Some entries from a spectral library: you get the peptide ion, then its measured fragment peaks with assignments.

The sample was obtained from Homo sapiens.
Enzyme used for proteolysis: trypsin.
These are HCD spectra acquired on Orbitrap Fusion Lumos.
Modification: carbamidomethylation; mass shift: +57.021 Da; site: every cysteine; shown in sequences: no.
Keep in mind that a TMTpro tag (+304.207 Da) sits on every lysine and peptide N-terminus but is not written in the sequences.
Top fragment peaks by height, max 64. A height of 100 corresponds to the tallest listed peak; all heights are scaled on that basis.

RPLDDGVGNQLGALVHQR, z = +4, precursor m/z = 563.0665
(1228.659 5)[b9] (1025.521 6) (911.479 6) (907.466 10) (893.530 16)[y8] (799.935 12)[b13++ isotope] (799.434 10)[b13++] (791.426 4) (780.447 100)[y7] (778.423 4)
(777.423 4) (764.419 19)[b12++ isotope] (763.916 15)[b12++] (763.420 7)[y7-NH3] (755.404 6)[b12-NH3++] (735.406 5)[b11++] (723.426 16)[y6] (678.863 64)[b10++] (670.350 12)[b10-NH3++] (668.394 10)
(664.866 22) (652.389 26)[y5] (635.357 4)[y5-NH3] (623.348 24) (614.834 62)[b9++] (600.837 7) (571.356 5) (566.326 19) (557.813 50)[b8++] (550.389 16)
(539.305 31)[y4] (529.302 53)[b7++] (515.304 15) (505.331 7) (499.295 8) (479.768 27)[b6++] (470.258 4) (469.924 4) (453.246 5) (452.912 5)
(451.321 26) (451.257 17)[b5++] (440.236 29)[y3] (423.210 8)[y3-NH3] (393.744 6)[b4++] (390.727 6)[y7++] (381.199 18) (362.236 4) (341.146 4) (326.698 4)[y5++]
(303.178 11)[y2] (283.104 6) (270.156 6)[y4++] (250.151 5) (236.154 5) (226.082 6) (220.622 8)[y3++] (178.411 18) (178.405 18) (175.119 11)[y1]
(172.072 10)[internal GN] (136.076 6) (120.081 16) (110.072 6)[H immonium]
P(correct): 99%